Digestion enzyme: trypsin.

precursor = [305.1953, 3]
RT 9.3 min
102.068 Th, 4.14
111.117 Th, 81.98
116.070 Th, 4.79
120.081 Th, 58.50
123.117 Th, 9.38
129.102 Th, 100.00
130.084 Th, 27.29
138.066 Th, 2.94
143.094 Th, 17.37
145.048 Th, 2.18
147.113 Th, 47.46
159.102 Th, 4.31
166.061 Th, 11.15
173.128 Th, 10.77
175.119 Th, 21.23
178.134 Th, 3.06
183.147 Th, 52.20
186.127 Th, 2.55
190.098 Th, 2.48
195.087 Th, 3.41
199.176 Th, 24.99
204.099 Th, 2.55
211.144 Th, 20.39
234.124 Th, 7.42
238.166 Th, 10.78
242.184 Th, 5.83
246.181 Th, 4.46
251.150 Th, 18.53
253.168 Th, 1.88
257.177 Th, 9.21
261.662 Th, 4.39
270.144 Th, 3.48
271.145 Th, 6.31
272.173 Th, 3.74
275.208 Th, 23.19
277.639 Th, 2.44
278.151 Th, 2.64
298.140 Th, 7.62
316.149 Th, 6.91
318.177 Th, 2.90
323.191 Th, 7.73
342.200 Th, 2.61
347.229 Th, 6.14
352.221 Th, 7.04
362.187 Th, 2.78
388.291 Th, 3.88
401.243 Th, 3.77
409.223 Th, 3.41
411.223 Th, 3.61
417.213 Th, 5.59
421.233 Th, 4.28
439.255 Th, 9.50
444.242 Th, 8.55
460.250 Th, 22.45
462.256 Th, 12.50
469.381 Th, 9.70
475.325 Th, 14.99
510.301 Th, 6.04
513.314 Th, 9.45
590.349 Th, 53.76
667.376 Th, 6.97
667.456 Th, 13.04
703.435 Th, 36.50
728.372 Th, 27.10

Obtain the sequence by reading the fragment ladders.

Precursor m/z 305.1953 at 3+ works out to 912.564 Da neutral mass.

The y-ion series, read from the C-terminus, with a start of 19.018 (water plus a proton):
y1 147.113: +128.095 = K
y2 275.208: +128.095 = K
y3 388.291: +113.083 = L/I
y4 475.325: +87.034 = S
y5 590.349: +115.024 = D
y6 703.435: +113.086 = L/I
Delta mass, final y ion to intact peptide (MH+): 210.14 = a gap (could be L/I + P, in either order)

Starting from a proton (1.007), the b series reads from the N-terminus:
b2 211.144: +210.137 = a gap (could be L/I + P, in either order)
b4 439.255: +228.111 = a gap (could be D + L/I, or E + V, or M + P, in either order)

Putting the steps together: <gap 210.137>LDSLKK. This is not a full sequence. Any L could be I.

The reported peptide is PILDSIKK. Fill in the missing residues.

210.137 Da is PI, whose residues add up to 210.137.
Total: 912.564 Da calculated, 912.564 Da from the precursor.

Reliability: 0.98
Ion assignments: 129.102 [y1-H2O+], 130.084 [y1-NH3+], 147.113 [y1+], 183.147 [a2+], 211.144 [b2+], 238.166 [y4++], 275.208 [y2+], 298.140 [internal-LDS-H2O], 316.149 [internal-LDS], 342.200 [internal-ILD], 352.221 [y6++], 388.291 [y3+], 439.255 [b4+], 444.242 [internal-DSIK], 475.325 [y4+], 590.349 [y5+], 703.435 [y6+]